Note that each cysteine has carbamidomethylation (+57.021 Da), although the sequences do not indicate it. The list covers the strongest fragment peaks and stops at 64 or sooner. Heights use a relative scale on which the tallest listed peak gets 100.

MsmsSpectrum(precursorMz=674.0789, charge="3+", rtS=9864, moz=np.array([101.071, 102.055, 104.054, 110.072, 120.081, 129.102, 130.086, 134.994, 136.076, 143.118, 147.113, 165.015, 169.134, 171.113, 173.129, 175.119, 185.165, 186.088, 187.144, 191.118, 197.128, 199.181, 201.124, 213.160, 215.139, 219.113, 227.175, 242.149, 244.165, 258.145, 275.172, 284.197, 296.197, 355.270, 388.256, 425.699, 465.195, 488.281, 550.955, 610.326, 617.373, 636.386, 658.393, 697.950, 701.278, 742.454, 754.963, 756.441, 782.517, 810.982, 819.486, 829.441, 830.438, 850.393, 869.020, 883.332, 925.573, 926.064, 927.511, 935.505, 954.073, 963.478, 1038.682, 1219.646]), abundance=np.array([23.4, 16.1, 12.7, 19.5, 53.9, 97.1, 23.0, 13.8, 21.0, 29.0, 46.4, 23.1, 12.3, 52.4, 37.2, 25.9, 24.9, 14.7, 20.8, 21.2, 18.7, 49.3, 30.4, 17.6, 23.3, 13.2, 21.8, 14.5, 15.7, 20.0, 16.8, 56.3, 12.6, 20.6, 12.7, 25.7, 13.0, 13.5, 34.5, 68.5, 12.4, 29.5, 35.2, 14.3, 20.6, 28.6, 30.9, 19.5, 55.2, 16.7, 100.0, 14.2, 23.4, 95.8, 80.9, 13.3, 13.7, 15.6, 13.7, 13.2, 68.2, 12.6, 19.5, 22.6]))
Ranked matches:
1. IGLVEDLNKGAKPVVVLQK, 99%
Modifications: none; Monoisotopic mass: 2019.2092 Da; Error: +2.8 ppm; Species: Homo sapiens; Neutral mass: 2019.215 Da; Stretches of unproven order: D6-K12, P13-V15
What each peak is:
101.07  imm Q
102.06  imm E
129.10  y1-H2O
130.09  y1-NH3
143.12  a2
147.11  y1
171.11  b2
244.17  y4 2+
258.15  y2-NH3
275.17  y2
284.20  b3
296.20  internal PVV
388.26  y3
617.37  y17 3+
636.39  y18 3+
754.96  y14 2+
782.52  y7
819.49  y15 2+
869.02  y16 2+
954.07  y18 2+

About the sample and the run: Sample from Homo sapiens. Experimental condition: strain: HCC1937; material: cells; extract: HLA class I bound peptides (immunoprecipitation); method: Q Exactive. For these spectra the fragmentation method was HCD.